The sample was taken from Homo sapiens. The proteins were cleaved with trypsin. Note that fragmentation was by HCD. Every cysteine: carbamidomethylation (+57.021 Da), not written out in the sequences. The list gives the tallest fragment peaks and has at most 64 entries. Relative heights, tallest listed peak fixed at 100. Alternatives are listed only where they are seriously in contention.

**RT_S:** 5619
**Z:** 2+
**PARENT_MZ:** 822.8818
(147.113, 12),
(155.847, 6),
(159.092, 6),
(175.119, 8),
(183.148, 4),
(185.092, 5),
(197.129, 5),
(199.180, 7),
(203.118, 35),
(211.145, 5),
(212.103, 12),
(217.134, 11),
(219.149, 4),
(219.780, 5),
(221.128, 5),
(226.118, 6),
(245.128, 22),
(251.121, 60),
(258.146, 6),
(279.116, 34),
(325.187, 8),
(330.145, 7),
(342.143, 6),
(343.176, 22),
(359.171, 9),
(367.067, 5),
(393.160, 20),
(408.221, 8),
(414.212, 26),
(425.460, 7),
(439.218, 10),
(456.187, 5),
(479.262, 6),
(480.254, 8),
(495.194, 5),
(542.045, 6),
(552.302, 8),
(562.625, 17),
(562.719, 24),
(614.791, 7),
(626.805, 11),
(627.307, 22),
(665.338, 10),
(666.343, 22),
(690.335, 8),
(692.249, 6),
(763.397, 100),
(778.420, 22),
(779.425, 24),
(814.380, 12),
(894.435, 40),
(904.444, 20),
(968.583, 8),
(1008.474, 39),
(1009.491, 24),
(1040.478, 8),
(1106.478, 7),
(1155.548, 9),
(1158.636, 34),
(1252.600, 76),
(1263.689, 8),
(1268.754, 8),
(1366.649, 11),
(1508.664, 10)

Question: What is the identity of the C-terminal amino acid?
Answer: K = lysine.

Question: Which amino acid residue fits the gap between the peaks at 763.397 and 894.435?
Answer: Difference 131.038, in line with methionine (M) (residue mass 131.040).

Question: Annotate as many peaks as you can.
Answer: 147.113 = y1 +K; 439.218 = y3 +YQ(+0.98); 552.302 = y4 +L; 666.343 = y5 +N; 763.397 = y6 +P; 894.435 = y7 +M; 1008.474 = y8 +N; 1155.548 = y9 +F; 1252.600 = y10 +P; 626.805 = y10++; 1366.649 = y11 +N; 279.116 = b2 +FM; 393.160 = b3 +N; 258.146 = y2-H2O; 251.121 = a2; 212.103 = int. NP; 217.134 = int. PF-CO; 245.128 = int. PF; 325.187 = int. PNL; 359.171 = int. NPF

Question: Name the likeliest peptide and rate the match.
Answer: FMNPFNMPNLYQ(+0.98)K
P(correct): 0.99

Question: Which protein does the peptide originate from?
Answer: Stress-induced-phosphoprotein 1 (STIP1, P31948), residues 124 to 136.

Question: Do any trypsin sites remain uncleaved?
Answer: There are none.

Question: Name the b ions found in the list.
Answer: b2 and b3.

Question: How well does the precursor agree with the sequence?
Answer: +0.9 ppm, based on a calculated m/z of 822.8811.